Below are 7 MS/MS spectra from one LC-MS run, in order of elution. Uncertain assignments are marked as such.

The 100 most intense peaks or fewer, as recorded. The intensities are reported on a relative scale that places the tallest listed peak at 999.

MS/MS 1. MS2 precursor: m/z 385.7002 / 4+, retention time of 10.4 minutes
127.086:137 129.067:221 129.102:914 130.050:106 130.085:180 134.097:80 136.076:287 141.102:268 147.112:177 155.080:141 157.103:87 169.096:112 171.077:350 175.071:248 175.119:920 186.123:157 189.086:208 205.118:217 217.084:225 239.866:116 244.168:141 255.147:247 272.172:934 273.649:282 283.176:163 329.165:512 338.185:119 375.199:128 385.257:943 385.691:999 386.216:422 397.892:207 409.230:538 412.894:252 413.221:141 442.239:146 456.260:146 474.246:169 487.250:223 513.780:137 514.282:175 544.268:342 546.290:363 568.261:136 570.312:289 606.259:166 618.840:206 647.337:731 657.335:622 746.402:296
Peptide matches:
* TDSPK[Carbamidomethyl]AHVTHHPR (favoured, 70%)
Peaks accounted for: 272.172: y2, 175.119: y1, 647.337: y5, 409.230: y3, 329.165: b6(2+), 546.290: y4, 746.402: y6, 570.312: y9(2+), 273.649: y4(2+), 412.894: y10(3+), 255.147: y2-NH3, 217.084: b2, 205.118: y3(2+), 189.086: a2, 618.840: y10(2+), 283.176: int. PK[Carbamidomethyl], 442.239: y7(2+), 338.185: int. HVT

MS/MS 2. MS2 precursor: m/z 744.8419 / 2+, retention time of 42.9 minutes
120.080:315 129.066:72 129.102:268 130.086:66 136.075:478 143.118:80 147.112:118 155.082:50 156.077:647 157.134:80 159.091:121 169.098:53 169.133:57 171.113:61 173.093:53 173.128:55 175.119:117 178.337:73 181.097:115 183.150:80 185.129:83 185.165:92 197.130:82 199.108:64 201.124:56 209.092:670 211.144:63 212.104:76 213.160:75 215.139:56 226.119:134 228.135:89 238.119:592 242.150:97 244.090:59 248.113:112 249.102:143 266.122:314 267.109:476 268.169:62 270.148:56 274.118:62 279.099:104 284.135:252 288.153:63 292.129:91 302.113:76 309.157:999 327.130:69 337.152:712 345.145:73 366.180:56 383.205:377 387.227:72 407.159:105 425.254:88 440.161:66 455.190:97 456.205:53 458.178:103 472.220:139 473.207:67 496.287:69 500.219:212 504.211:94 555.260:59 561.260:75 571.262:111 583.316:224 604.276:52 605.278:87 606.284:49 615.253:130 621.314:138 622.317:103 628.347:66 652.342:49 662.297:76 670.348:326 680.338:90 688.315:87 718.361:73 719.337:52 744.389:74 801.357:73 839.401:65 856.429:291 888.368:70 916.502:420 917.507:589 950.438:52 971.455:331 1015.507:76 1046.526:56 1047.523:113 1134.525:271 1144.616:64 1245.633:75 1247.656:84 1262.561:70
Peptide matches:
* EPGAYDWSSIVQH (secure, 99%)
Peaks accounted for: 337.152: b4-H2O, 209.092: b2-H2O, 156.077: y1, 136.075: imm Y, 267.109: y2-NH3, 383.205: y3, 971.455: y8, 670.348: y6, 266.122: y2-H2O, 856.429: y7, 1134.525: y9, 284.135: y2, 583.316: y5, 500.219: b5-H2O, 226.119: int. PGA, 159.091: imm W, 407.159: int. GAYD, 504.211: int. PGAYD, 292.129: int. GAY, 1262.561: y11, 496.287: y4, 839.401: y7-NH3, 199.108: a2, 288.153: int. SSI, 366.180: y3-NH3, 652.342: y6-H2O

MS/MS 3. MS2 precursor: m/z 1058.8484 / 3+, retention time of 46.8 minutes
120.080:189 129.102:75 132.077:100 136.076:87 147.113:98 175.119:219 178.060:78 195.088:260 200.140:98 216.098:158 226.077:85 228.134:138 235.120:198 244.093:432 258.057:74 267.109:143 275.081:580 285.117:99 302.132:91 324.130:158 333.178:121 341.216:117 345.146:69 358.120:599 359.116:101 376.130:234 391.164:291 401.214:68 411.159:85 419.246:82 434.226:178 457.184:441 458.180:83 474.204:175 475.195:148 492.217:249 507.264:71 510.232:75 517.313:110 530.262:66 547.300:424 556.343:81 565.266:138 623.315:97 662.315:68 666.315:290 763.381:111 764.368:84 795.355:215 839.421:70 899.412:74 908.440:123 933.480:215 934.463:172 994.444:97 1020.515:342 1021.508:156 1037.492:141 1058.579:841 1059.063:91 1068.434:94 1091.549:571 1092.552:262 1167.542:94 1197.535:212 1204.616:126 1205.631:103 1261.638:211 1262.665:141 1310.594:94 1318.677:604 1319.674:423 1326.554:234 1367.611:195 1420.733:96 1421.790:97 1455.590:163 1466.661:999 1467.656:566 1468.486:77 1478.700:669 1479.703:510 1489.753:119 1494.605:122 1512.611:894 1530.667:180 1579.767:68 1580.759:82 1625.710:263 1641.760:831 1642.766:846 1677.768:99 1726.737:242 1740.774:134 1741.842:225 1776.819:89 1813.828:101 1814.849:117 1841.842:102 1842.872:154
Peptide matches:
* GHESVIYSTIWSPHIPGC[Carbamidomethyl]FASASGDQTLR selected as M+1 (favoured, 80%)
Peaks accounted for: 1466.661: y14, 1091.549: y20-H2O(2+), 1467.656: y14+i, 195.088: b2, 492.217: b5-H2O, 175.119: y1, 120.080: imm F, 934.463: y9, 324.130: b3, 517.313: y4, 623.315: b6, 136.076: imm Y, 411.159: b4, 1580.759: y15+i, 510.232: b5, 1579.767: y15

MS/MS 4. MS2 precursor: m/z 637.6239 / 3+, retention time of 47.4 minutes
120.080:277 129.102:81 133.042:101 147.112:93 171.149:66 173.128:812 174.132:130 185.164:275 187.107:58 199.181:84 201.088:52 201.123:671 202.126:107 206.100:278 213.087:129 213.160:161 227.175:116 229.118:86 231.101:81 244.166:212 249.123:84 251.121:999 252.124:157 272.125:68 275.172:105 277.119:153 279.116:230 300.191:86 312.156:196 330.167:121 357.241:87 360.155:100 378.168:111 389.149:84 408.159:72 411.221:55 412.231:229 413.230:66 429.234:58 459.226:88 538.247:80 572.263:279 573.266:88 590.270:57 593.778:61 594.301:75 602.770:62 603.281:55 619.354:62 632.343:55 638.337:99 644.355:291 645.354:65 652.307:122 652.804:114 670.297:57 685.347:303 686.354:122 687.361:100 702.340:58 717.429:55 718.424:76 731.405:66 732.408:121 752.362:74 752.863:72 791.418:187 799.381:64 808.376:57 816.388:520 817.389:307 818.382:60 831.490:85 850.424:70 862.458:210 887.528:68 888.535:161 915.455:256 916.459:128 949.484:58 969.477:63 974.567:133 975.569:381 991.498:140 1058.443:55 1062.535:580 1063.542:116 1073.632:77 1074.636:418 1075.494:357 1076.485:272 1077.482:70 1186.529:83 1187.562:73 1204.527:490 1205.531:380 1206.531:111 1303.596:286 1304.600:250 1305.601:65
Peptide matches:
* MFETVVEC[Carbamidomethyl]VMLC[Carbamidomethyl]HGAK (secure, 99%)
Peaks accounted for: 251.121: a2, 201.123: y2-NH3, 816.388: y7, 1204.527: y10, 1205.531: y10+i, 1075.494: y9, 817.389: y7+i, 685.347: y6, 1303.596: y11, 572.263: y5, 120.080: imm F, 915.455: y8, 1304.600: y11+i, 279.116: b2, 412.231: y4, 312.156: int. ETV-H2O, 252.124: a2+i, 277.119: int. FE, 213.087: int. ET-H2O, 916.459: y8+i, 652.307: y11(2+), 686.354: y6+i, 330.167: int. ETV, 652.804: y11(2+)+i, 378.168: int. FET, 1206.531: y10+2i, 202.126: y2-NH3+i, 275.172: y3, 133.042: imm C(cam), 360.155: int. FET-H2O, 687.361: y6+2i, 147.112: y1, 573.266: y5+i, 300.191: int. TVV, 229.118: int. VE, 389.149: int. VEC[Carbamidomethyl], 249.123: int. FE-CO, 1186.529: y10-H2O, 129.102: y1-H2O, 231.101: int. ET, 538.247: y9(2+), 752.362: y13(2+), 408.159: b3, 752.863: y13(2+)+i, 1305.601: y11+2i, 602.770: y10(2+), 818.382: b7-H2O, 429.234: int. ETVV, 808.376: y14-NH3(2+), 590.270: b5-H2O

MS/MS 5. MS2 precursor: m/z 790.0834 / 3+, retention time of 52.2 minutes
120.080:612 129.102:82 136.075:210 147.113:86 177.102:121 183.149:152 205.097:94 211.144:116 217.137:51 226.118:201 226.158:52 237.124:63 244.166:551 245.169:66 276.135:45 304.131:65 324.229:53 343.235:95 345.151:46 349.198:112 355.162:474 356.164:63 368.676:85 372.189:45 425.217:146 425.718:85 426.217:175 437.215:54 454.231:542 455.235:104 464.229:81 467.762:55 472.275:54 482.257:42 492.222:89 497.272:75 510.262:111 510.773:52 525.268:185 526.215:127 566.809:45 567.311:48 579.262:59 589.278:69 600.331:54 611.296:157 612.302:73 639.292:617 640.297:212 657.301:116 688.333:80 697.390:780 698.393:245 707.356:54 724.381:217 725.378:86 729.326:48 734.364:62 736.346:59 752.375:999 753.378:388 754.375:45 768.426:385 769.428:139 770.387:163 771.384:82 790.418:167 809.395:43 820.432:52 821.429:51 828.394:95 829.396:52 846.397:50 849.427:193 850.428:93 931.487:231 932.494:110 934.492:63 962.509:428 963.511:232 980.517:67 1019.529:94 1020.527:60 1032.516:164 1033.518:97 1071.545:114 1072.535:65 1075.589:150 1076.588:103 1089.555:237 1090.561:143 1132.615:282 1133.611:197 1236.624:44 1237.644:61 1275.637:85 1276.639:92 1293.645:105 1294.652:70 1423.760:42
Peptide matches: unassigned

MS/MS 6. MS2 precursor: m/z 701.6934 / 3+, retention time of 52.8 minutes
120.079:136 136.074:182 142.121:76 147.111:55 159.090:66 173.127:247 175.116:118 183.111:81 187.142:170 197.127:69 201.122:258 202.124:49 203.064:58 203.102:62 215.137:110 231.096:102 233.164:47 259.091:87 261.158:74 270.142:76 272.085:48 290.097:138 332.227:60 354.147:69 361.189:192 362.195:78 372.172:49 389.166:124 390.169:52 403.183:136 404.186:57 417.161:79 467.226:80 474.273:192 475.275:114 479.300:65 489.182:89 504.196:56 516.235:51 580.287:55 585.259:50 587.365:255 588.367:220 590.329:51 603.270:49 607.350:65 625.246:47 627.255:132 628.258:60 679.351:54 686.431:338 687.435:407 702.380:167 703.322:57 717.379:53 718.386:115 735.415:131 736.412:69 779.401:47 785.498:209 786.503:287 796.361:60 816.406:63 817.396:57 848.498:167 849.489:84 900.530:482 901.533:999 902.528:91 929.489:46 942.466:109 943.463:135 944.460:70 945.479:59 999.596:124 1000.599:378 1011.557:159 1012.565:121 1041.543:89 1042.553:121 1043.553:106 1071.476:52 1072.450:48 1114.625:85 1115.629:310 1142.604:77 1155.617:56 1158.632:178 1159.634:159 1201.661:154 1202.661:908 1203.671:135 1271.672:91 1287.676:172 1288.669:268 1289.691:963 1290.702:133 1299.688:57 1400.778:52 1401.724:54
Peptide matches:
* ITTEEEIEFYIQQFK[Carbamidomethyl]K (favoured, 70%)
Peaks accounted for: 1288.669: y9+i, 136.074: imm Y, 1158.632: y8, 1287.676: y9, 187.142: a2, 848.498: y6, 1159.634: y8+i, 1011.557: y7, 120.079: imm F, 735.415: y5, 1012.565: y7+i, 718.386: y5-NH3, 215.137: b2, 736.412: y5+i, 197.127: b2-H2O, 479.300: y3, 607.350: y4, 816.406: b7, 332.227: y2, 703.322: b6, 147.111: y1, 1400.778: y10, 590.329: y4-NH3

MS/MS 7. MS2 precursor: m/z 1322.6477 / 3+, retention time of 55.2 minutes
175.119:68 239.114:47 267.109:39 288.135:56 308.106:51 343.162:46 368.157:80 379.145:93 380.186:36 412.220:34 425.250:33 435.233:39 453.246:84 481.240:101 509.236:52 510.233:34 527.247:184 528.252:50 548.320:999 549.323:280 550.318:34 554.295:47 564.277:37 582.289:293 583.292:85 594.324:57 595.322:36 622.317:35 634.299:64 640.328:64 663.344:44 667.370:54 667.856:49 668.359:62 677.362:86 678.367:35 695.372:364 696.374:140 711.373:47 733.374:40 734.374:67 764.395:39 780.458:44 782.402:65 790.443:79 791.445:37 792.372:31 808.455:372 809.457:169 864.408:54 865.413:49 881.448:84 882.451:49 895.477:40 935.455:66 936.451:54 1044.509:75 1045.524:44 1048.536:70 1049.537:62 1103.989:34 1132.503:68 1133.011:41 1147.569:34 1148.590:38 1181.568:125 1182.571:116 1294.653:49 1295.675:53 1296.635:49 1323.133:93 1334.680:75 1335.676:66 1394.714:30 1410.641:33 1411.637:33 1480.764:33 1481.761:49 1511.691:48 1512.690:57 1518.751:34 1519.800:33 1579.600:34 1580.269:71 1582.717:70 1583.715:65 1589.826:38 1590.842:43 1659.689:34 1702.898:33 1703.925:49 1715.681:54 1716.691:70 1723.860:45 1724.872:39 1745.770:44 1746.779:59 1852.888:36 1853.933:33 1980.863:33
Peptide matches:
* TITHELLPSIN[Deamidated]DIAAIGPESFYATNDHYFADPYLR (outside chance, 30%)
Peaks accounted for: 548.320: y4, 808.455: b7, 695.372: b6, 582.289: b5, 549.323: y4+i, 809.457: b7+i, 696.374: b6+i, 1181.568: y9, 1182.571: y9+i, 481.240: int. ITHE, 677.362: b6-H2O, 583.292: b5+i, 881.448: y7, 453.246: b4, 368.157: int. THE, 790.443: b7-H2O, 1044.509: y8, 1582.717: y13, 175.119: y1, 734.374: y6, 1583.715: y13+i, 1746.779: y14+i, 1512.690: y12+i, 864.408: y7-NH3, 865.413: y7-NH3+i, 1703.925: b16, 882.451: y7+i, 1511.691: y12, 554.295: a5, 239.114: int. TH, 1745.770: y14, 663.344: y5, 780.458: a7, 1590.842: b15, 435.233: b4-H2O, 267.109: int. HE, 564.277: b5-H2O, 791.445: b7-H2O+i, 678.367: b6-H2O+i, 1410.641: y11, 1519.800: b14, 1411.637: y11+i, 425.250: a4

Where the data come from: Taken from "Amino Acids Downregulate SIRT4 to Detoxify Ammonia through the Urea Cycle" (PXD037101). Organism(s): Mus musculus. The study asks how amino acids regulate ammonia removal and shows that SIRT4 removes lysine carbamylation from ornithine transcarbamylase (OTC K307) to inactivate it. These two runs are carbamyl-lysine-enriched peptide analyses of mouse liver, used to screen for carbamylated proteins. Sample details: material: liver; extract: carbamyl-lysine peptide immunoenrichment. The protein sample was treated with trypsin for digestion. Which instrument and fragmentation? Orbitrap Fusion Lumos and HCD.